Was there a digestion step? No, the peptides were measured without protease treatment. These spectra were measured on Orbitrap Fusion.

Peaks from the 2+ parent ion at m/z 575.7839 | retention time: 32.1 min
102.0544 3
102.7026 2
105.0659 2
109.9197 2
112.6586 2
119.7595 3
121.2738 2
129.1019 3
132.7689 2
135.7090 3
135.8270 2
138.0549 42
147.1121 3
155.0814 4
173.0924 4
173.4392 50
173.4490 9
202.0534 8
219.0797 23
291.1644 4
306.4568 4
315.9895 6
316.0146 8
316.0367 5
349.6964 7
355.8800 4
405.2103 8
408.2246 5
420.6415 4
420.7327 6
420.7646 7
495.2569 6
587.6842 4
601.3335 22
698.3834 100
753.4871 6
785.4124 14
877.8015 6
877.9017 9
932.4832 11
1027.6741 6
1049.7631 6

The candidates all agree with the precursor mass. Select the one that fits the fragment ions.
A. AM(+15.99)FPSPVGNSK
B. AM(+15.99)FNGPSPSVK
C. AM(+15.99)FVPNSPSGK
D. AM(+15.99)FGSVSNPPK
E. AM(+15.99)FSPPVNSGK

E fits best.

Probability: 99%
Labelled peaks:
ion	m/z
y7	698.3834
b2	219.0797
y6	601.3335
y8	785.4124
y9	932.4832
y4	405.2103
y7^2+	349.6964
int. PPVNS	495.2569
int. PPVN	408.2246
b2-64	155.0814
y3	291.1644
y1-18	129.1019
y1	147.1121